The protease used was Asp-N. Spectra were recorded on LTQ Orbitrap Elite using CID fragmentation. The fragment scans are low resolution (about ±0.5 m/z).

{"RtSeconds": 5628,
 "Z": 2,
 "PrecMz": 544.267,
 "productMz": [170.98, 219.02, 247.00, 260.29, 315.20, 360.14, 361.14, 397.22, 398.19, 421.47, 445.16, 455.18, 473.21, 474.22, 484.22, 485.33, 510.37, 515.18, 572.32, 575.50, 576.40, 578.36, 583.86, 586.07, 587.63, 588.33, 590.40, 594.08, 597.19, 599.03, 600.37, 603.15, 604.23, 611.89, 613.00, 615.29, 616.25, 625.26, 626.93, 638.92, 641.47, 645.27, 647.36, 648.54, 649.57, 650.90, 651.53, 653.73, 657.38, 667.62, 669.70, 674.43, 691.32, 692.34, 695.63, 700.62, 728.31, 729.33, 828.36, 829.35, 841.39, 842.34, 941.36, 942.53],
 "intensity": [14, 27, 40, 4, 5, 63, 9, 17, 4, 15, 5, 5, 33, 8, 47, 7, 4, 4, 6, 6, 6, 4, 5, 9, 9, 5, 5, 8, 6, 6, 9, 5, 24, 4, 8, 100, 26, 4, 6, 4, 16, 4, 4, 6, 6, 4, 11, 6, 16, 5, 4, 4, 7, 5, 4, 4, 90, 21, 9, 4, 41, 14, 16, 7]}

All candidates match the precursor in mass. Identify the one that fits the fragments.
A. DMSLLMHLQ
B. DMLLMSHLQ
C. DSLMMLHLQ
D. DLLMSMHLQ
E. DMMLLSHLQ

It's B: DMLLMSHLQ. b and y ions matched to peaks: 9 for A, 14 for B, 8 for C, 7 for D and 11 for E.

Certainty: confident, 99%
Marked peaks: 397.22 (y3 +HLQ); 484.22 (y4 +S); 615.29 (y5 +M); 728.31 (y6 +L); 841.39 (y7 +L); 421.47 (y7²⁺); 247.00 (b2 +DM); 360.14 (b3 +L); 473.21 (b4 +L); 604.23 (b5 +M); 691.32 (b6 +S); 828.36 (b7 +H); 941.36 (b8 +L); 597.19 (y5-H2O); 455.18 (b4-H2O); 219.02 (a2); 361.14 (b3 iso1); 398.19 (y3 iso1); 474.22 (b4 iso1); 485.33 (y4 iso1); 616.25 (y5 iso1); 729.33 (y6 iso1); 829.35 (b7 iso1); 842.34 (y7 iso1); 942.53 (b8 iso1)